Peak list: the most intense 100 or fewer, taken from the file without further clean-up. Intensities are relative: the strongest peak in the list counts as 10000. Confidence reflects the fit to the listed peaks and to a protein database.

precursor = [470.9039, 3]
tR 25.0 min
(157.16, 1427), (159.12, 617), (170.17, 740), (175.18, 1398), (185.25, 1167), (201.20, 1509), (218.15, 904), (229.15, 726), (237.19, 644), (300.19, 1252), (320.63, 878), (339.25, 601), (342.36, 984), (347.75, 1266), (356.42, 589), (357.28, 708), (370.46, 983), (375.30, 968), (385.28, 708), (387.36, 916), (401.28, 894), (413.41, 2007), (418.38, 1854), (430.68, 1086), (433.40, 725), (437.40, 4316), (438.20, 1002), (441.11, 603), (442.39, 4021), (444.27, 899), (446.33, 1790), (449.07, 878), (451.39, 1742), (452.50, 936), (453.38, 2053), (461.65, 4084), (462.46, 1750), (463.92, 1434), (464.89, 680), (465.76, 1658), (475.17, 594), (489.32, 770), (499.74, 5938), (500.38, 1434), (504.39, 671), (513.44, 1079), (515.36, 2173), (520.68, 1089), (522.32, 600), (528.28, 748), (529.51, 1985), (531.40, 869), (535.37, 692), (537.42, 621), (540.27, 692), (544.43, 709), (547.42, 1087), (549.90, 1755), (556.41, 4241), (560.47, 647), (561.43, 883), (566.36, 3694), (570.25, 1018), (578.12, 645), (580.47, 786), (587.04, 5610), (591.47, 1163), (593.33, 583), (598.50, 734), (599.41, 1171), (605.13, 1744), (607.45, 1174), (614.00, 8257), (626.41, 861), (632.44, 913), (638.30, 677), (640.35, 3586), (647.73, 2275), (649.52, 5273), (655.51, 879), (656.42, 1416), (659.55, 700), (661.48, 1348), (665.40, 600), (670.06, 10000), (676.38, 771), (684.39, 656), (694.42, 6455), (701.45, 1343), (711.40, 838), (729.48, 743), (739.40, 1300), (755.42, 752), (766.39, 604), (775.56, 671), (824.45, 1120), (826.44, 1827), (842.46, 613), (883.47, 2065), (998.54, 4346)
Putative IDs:
1) LADIDGSVH(+57.02)AAER (confidence 0.90)
Mods: carbamidomethylation on H9; Chemical formula: C58H95N19O22; Monoisotopic mass: 1409.6899 Da; Error: -0.0 ppm; Share of listed intensity explained: 32%; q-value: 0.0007
Labelled peaks: 157.16 = a2 or y1-H2O; 175.18 = y1; 185.25 = b2; 300.19 = b3; 357.28 = y3-H2O; 370.46 = y6 2+; 375.30 = y3; 385.28 = a4; 442.39 = y8 2+; 446.33 = y4; 499.74 = y9 2+; 528.28 = b5; 556.41 = y10 2+; 614.00 = y11 2+; 640.35 = y5; 649.52 = y12 2+; 739.40 = y6; 826.44 = y7; 883.47 = y8; 998.54 = y9

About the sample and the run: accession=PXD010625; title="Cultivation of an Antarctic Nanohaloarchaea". Recorded for this sample: run type: fraction series; organism: Candidatus Nanohaloarchaeum antarcticus with Halorubrum lacusprofundi (enrichment co-culture); material: cells (whole cell protein extract); extract: SDS-PAGE gel slice, in-gel trypsin digest; fraction: gel slice below 52 kDa. Proteolytic enzyme: trypsin. Acquired on Orbitrap Fusion Lumos. The fragment scans are low resolution (about ±0.5 m/z).